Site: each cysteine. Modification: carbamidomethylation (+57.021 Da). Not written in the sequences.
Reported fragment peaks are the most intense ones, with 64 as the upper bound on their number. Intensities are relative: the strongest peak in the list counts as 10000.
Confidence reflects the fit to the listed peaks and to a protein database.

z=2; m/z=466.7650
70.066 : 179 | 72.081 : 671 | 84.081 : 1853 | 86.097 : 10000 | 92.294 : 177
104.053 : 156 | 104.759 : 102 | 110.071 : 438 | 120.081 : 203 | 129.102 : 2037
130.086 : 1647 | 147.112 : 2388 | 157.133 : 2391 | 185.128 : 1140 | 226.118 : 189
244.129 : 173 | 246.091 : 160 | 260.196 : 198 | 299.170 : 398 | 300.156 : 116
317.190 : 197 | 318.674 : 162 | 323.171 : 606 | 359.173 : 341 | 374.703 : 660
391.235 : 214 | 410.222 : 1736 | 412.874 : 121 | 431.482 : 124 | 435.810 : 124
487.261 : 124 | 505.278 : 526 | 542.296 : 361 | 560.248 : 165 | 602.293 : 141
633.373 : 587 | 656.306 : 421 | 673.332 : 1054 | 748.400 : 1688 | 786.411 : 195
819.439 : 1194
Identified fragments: y1 +K at 147.112, y2 +I at 260.196, y3 +M at 391.235, y4 +N at 505.278, y5 +K at 633.373, y5++ at 317.190, y6 +D at 748.400, y6++ at 374.703, y7 +A at 819.439, y7++ at 410.222, b2 +LA at 185.128, b3 +D at 300.156, b5 +KN at 542.296, b6 +M at 673.332, b7 +I at 786.411, y1-H2O at 129.102, y1-NH3 at 130.086, b6-NH3 at 656.306, a2 at 157.133, internal DK at 244.129, internal NM at 246.091, internal NMI at 359.173, K-NH3 immonium at 84.081, L/I immonium at 86.097, M immonium at 104.053
Leading candidate: LADKNMIK (very strong, 99%)
Mods: none | Theoretical neutral mass: 931.5161 Da | Mass error: -0.7 ppm | Intensity explained: 89% | Cleavages seen: 7 of 7 | From protein: Immunoglobulin G-binding protein A (spa, P38507) | Taxon: Staphylococcus aureus | Observed mass: 931.515 Da

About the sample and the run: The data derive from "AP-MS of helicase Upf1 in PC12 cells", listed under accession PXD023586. Taxon: Rattus norvegicus. Experimental condition: strain: PC12; material: cells; treatment: none (naive); extract: immunoprecipitate, on-bead tryptic digest; mixed pair: Upf1 IP (heavy 18O) and IgG control IP (light 16O). The digesting enzyme was trypsin. MS/MS on Q Exactive, fragmentation by HCD.